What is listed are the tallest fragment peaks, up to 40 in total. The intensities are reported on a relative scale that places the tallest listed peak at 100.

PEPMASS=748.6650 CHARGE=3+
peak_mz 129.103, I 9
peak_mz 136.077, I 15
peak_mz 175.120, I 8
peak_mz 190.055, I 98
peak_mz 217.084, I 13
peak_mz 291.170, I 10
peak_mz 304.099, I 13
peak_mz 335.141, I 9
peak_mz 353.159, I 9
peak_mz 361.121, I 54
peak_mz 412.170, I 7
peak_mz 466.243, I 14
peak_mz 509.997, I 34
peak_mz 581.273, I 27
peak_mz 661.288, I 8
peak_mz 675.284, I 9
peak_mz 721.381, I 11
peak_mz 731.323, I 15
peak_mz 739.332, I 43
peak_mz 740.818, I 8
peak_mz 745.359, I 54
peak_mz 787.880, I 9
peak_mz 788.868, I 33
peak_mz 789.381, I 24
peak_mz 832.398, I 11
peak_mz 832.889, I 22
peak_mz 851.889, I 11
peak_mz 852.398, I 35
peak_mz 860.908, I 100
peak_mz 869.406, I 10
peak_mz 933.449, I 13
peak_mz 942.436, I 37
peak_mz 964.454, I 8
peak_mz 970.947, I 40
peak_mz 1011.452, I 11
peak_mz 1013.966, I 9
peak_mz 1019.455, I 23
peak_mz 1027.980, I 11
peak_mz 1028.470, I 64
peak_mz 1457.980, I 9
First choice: [Acetyl]-M[Oxidation]NGYGSSPTFSQTDREHGSK
ID confidence: 0.90
Modifications: acetylation on the N-terminus and oxidation on M1
Calculated mass: 2242.9549 Da
Precursor error: +8.1 ppm
Cleavages seen: 8 of 19
Protein match: Epidermal growth factor receptor kinase substrate 8 (EPS8, Q12929)
Measured neutral mass: 2242.973 Da
Fragment matches:
129.10  y1-H2O
136.08  imm Y
190.06  b1
217.08  int TD
291.17  y3
304.10  b2
335.14  int NGY
361.12  b3
745.36  y13^2+
788.87  y14^2+
832.40  y15^2+
851.89  y16-H2O^2+
852.40  y16-NH3^2+
860.91  y16^2+
942.44  y17^2+
970.95  y18^2+
1019.46  y19-NH3^2+
1027.98  y19^2+

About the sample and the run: Origin (species): Homo sapiens. Fragmented by HCD.